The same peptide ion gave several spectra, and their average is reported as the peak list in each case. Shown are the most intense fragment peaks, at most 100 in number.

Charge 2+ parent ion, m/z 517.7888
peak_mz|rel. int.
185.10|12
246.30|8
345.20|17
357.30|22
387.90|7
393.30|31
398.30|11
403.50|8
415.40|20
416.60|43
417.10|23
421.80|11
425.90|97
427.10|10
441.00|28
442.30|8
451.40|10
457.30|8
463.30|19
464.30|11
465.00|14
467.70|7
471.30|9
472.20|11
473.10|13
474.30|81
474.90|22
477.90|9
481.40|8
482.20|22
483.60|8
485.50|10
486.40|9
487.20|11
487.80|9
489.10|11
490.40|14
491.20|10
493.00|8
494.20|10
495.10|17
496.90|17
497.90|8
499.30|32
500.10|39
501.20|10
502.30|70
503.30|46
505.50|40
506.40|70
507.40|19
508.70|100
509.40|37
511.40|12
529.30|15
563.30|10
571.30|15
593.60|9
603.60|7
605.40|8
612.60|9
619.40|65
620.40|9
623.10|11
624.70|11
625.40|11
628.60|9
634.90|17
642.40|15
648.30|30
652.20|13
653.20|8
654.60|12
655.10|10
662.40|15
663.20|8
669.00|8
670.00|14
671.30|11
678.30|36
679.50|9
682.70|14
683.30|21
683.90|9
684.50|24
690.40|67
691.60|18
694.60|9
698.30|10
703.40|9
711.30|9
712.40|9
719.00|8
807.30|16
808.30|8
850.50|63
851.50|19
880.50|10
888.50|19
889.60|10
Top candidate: SPC[+57.0215]AIIFVK - 99%
Chemical formula: C48H79N11O12S; Calculated monoisotopic mass: 1033.5630 Da; Backbone bonds with an ion: 8 of 8; From protein: Peroxisomal ATPase pex6 (pex6, O13764); Taxon: Schizosaccharomyces pombe; Residues whose order the peaks leave open: none
Annotated peaks: 185.10: b2, 246.30: y2, 345.20: b3, 393.30: y3, 425.90: y7^2, 474.30: y8^2, 506.40: y4, 507.40: y4 isotope, 508.70: precursor-H2O^2, 529.30: b5, 619.40: y5, 620.40: y5 isotope, 642.40: b6, 690.40: y6, 691.60: y6 isotope, 850.50: y7, 851.50: y7 isotope, 888.50: b8, 889.60: b8 isotope

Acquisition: Taxon: Schizosaccharomyces pombe. Peptide fragmentation: CID. Fragment m/z values are accurate only to about 0.5.